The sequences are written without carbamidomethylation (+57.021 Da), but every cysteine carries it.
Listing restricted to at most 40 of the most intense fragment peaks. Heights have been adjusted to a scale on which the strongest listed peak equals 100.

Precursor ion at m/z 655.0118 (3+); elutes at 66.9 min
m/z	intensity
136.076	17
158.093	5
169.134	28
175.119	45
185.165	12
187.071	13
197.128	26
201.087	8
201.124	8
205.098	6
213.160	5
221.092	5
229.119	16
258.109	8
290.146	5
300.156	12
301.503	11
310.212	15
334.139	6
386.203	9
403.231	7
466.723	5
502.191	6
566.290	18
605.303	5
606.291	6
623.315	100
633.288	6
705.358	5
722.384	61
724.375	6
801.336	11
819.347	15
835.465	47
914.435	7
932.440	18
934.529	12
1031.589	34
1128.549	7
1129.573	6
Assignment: LDAEGFGELPVIVGYLDR (0.99)
Calculated monoisotopic mass: 1962.0098 Da
Precursor error: +1.9 ppm
Intensity explained: 93%
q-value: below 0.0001
What each peak is: 136.076 is Imm-Y | 158.093 is y1-NH3 | 169.134 is internal PV-CO | 175.119 is y1 | 185.165 is internal VI-CO | 187.071 is internal DA | 197.128 is internal PV | 201.087 is internal AE | 201.124 is a2 | 205.098 is internal GF | 213.160 is internal VI | 221.092 is internal GY | 229.119 is b2 | 258.109 is internal AEG | 290.146 is y2 | 300.156 is b3 | 310.212 is internal LPV | 334.139 is internal EGF | 386.203 is y3-NH3 | 403.231 is y3 | 566.290 is y4 | 605.303 is y5-H2O | 606.291 is y5-NH3 | 623.315 is y5 | 633.288 is b6 | 705.358 is y6-NH3 | 722.384 is y6 | 801.336 is b8-H2O | 819.347 is b8 | 835.465 is y7 | 932.440 is b9 | 934.529 is y8 | 1031.589 is y9 | 1128.549 is b11

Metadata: The sample material stems from Streptomyces peucetius subsp. caesius. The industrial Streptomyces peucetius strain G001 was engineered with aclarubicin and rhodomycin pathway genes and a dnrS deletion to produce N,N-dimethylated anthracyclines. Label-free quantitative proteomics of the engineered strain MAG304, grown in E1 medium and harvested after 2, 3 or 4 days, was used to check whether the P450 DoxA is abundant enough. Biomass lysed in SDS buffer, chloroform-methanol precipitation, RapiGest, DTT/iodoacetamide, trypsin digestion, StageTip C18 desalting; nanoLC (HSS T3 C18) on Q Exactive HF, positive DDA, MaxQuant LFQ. Enzymatic digestion was performed using trypsin. Peptides were fragmented with HCD and the spectra were recorded on Q Exactive HF.